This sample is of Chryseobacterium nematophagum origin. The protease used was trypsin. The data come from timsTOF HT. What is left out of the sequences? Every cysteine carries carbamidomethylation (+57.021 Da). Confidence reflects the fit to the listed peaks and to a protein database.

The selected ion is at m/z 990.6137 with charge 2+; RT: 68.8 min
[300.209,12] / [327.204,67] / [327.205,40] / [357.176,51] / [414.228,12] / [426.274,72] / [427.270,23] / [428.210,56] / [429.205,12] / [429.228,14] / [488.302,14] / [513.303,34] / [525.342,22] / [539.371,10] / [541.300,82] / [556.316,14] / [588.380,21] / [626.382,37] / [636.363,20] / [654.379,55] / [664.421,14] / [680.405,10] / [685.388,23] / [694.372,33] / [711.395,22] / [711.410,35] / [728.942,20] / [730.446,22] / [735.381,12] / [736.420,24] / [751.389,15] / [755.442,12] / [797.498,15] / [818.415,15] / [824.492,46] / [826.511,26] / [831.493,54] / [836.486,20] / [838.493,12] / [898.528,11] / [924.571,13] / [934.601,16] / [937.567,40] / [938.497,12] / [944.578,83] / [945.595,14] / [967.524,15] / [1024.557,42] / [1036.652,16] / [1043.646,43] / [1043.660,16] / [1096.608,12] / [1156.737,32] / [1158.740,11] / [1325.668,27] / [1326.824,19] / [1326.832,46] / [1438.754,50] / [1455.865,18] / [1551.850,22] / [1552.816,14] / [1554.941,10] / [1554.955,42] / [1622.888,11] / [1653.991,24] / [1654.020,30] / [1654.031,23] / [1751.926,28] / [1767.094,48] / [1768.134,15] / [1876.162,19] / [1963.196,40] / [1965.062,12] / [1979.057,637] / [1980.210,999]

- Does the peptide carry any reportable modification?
  Nope.

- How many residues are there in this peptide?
  The peptide is 18 residues long.

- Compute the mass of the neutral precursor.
  The value is 1979.213 Da, the product of (m/z − 1.00728) and 2.

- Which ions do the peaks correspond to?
  488.30,y4
730.45,y6 +NK
831.49,y7 +T
944.58,y8 +L
1043.65,y9 +V
1156.74,y10 +L
1326.83,y12 +GI
1455.87,y13 +E
1554.94,y14 +V
1654.02,y15 +V
1767.09,y16 +L
327.20,b3 +NVL
426.27,b4 +V
525.34,b5 +V
654.38,b6 +E
711.41,b7 +G
824.49,b8 +I
937.57,b9 +L
1036.65,b10 +V
924.57,y17-H2O²⁺
636.36,b6-H2O
694.37,b7-NH3
1980.21,precursor

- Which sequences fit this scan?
  NVLVVEGILVLTNKDLLK
Confidence: firm